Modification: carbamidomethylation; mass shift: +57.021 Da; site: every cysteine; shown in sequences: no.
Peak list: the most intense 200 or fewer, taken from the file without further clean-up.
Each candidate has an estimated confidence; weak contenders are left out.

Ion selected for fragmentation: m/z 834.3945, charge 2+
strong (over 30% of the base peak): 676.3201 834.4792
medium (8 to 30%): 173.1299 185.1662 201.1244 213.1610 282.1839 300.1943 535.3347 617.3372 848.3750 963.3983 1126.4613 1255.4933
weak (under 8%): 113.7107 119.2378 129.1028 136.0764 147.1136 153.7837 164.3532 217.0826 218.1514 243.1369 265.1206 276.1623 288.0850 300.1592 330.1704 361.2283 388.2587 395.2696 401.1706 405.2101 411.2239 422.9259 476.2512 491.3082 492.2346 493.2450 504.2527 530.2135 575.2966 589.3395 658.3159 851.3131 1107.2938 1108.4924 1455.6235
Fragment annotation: 147.1136 = y1 | 492.2346 = y4 | 676.3201 = y6 | 848.3750 = y8 | 963.3983 = y9 | 1126.4613 = y10 | 1455.6235 = y13 | 213.1610 = b2 | 300.1943 = b3 | 129.1028 = y1-H2O | 658.3159 = y6-H2O | 282.1839 = b3-H2O | 395.2696 = b4-H2O | 185.1662 = a2 | 173.1299 = int SI-CO | 201.1244 = int SI | 217.0826 = int SE | 243.1369 = int IE | 288.0850 = int N(+0.98)GD | 330.1704 = int SIE | 401.1706 = int PSSE | 530.2135 = int PSSEE | 136.0764 = Imm-Y
Rank 1: LVSIEYN(+0.98)GDPSSEEK
Confidence: 99%
PTMs: deamidation on N7
Calculated mass: 1666.7574 Da
Precursor mass error: +10.2 ppm
Intensity explained: 56%
Cleavages seen: 8 of 14
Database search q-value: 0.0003
Residues whose order the peaks leave open: L1-V2, I4-E5, G8-D9, P10-S11, S12-E14

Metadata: Digest: trypsin. Instrument: Orbitrap Fusion Lumos, HCD.